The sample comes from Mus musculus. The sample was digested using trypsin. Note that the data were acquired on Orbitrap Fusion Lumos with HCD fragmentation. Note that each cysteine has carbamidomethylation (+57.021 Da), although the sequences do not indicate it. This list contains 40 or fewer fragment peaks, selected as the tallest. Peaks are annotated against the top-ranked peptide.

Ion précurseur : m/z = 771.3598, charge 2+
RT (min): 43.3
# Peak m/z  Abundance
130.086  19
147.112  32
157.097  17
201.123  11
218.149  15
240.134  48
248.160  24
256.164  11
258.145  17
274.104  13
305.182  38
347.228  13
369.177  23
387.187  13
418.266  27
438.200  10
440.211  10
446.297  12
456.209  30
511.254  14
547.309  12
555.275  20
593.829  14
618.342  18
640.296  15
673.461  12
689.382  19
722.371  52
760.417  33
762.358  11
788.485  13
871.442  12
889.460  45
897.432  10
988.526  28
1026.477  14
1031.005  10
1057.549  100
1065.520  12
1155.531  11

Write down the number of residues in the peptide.
The peptide has 14 residues.

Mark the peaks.
147.11 (y1 +K) | 218.15 (y2 +A) | 305.18 (y3 +S) | 418.27 (y4 +L) | 547.31 (y5 +E) | 618.34 (y6 +A) | 689.38 (y7 +A) | 760.42 (y8 +A) | 889.46 (y9 +E) | 988.53 (y10 +V) | 1155.53 (y11 +S[+79.9663]) | 387.19 (b3 +[+42.0106]-SEK) | 130.09 (y1-NH3) | 201.12 (y2-NH3) | 871.44 (y9-H2O) | 1057.55 (y11-H3PO4) | 369.18 (b3-H2O) | 456.21 (b4-H3PO4) | 555.28 (b5-H3PO4) | 897.43 (b9-H3PO4) | 1026.48 (b10-H3PO4) | 722.37 (precursor-H3PO4++) | 762.36 (precursor-H2O++) | 240.13 (EK-H2O internal) | 258.15 (EK internal)

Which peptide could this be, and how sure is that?
[+42.0106]-SEKS[+79.9663]VEAAAELSAK
Posterior probability: 0.98